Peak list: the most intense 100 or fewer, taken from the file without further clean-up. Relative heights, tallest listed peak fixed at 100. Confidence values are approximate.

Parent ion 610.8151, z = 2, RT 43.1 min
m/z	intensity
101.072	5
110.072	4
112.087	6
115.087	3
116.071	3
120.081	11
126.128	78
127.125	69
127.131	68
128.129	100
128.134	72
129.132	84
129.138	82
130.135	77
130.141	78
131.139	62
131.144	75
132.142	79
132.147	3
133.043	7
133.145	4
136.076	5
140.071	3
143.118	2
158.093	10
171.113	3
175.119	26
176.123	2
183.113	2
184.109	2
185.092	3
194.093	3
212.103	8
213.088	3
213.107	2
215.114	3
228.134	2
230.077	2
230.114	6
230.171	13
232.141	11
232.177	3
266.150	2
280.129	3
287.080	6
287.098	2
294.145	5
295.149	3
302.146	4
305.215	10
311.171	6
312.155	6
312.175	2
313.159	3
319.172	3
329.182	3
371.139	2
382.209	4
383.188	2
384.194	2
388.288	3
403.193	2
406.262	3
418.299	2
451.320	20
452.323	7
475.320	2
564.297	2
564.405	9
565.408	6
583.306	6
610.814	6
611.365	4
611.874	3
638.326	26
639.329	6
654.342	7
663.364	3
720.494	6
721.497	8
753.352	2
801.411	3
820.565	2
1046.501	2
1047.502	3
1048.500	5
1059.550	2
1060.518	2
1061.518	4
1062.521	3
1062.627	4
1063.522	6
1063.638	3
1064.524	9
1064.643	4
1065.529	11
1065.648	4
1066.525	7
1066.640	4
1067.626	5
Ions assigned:
  175.12 y1 +R
  232.14 y2 +G
  319.17 y3 +S
  638.33 y6 +AFT
  753.35 y7 +D
  583.31 b2 +[+304.2071]-YD
  654.34 b3 +A
  801.41 b4 +F
  158.09 y1-NH3
  215.11 y2-NH3
  302.15 y3-NH3
  403.19 y4-NH3
  610.81 p++
  112.09 imm(R-NH3)
  120.08 imm(F)
  136.08 imm(Y)
  305.22 cleaved tag
  126.13 reporter ion
  127.13 reporter ion
  127.13 reporter ion
  128.13 reporter ion
  128.13 reporter ion
  129.13 reporter ion
  129.14 reporter ion
  130.14 reporter ion
  130.14 reporter ion
  131.14 reporter ion
  131.14 reporter ion
  132.14 reporter ion
  132.15 reporter ion
  133.15 reporter ion
  176.12 y1 M+1
  639.33 y6 M+1
Best hit: [+304.2071]-YDAFTSGR
Assignment confidence: 99%
Molecular formula: C48[13C]7H82N12[15N]2O17; Monoisotopic mass: 1219.6158 Da; Matched intensity: 79%; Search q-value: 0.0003

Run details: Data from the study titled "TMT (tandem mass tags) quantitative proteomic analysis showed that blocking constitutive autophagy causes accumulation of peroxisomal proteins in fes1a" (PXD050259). This sample is of Arabidopsis thaliana origin. Experimental condition: material: seedlings; medium: MS solid medium. Protease: trypsin. Instrument: Q Exactive HF, HCD.